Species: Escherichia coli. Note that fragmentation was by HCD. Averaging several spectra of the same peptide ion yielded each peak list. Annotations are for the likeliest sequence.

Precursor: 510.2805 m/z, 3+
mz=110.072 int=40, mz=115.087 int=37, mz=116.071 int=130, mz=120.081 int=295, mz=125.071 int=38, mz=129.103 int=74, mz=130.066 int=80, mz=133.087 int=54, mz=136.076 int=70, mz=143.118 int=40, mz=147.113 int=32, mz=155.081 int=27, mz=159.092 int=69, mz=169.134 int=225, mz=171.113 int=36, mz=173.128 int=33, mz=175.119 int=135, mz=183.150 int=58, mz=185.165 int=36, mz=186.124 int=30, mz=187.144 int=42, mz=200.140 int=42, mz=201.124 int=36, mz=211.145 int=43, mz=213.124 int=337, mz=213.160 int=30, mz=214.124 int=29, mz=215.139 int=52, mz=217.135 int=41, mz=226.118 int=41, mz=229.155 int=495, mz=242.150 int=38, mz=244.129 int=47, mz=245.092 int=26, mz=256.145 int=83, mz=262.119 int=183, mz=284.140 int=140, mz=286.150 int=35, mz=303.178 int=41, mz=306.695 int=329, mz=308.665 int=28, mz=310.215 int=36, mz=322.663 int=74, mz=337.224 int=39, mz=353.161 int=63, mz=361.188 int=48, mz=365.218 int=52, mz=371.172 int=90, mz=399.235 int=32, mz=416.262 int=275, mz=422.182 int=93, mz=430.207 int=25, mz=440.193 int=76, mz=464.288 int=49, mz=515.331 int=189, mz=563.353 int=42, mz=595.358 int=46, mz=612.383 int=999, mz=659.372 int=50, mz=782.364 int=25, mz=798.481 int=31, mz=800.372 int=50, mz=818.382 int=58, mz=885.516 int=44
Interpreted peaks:
y1 +R: 175.119
y2 +Q: 303.178
y3 +L: 416.262
y4 +V: 515.331
y5 +P: 612.383
y5^2: 306.695
y7 +SV: 798.481
y8 +S: 885.516
b2 +FN: 262.119
b3 +V: 361.188
b7: 818.382
y2-NH3: 286.150
y3-NH3: 399.235
y5-NH3: 595.358
b2-NH3: 245.092
b7-H2O: 800.372
internal-VL-CO: 185.165
internal-VL: 213.160
internal-LQ: 242.150
internal-PW-CO: 256.145
internal-PW: 284.140
internal-PVL: 310.215
internal-PWS-H2O: 353.161
internal-PWS: 371.172
Imm-F: 120.081
Imm-W: 159.092
Potential peptides:
1. FNVPWSSVPVLQR: confident
Modifications: none
Formula: C72H109N19O18
Intensity explained: 55%
Backbone bonds with an ion: 10 of 12